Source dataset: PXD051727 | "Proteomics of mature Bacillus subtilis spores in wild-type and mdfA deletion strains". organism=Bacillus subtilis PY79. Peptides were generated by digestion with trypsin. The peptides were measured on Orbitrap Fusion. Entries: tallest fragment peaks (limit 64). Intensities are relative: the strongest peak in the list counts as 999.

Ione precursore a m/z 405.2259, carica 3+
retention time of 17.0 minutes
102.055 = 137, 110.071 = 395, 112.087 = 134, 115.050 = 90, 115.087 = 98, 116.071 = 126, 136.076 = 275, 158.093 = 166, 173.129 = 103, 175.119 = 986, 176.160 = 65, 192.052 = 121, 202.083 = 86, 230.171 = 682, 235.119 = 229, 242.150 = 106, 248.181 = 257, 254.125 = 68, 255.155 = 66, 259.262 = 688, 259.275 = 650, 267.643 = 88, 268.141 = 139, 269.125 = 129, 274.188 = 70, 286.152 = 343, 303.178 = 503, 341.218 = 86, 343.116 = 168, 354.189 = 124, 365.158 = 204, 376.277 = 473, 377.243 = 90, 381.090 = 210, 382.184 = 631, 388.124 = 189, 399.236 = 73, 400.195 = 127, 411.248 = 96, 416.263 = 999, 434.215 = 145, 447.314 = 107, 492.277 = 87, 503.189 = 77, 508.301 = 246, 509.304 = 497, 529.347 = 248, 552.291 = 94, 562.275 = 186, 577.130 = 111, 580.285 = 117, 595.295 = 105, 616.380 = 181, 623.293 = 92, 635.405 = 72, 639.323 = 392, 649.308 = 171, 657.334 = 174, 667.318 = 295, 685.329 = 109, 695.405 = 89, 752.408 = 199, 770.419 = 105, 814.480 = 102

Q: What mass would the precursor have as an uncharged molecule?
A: 1212.656 Da [(m/z − 1.00728) × 3].

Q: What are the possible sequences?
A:
1) ENRPTSIIQR (99%)

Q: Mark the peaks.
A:
y1	175.119
y2	303.178
y3	416.263
y4	529.347
y5	616.380
y7	814.480
b3	400.195
b6	685.329
y1-NH3	158.093
y2-NH3	286.152
y3-NH3	399.236
b3-H2O	382.184
b5-H2O	580.285
b6-H2O	667.318
a1	102.055
a6	657.334
R-NH3 immonium	112.087

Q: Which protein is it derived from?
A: Uncharacterized oxidoreductase YvaG (yvaG, O32229), residues 217 to 226.

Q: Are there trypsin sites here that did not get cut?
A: It has none.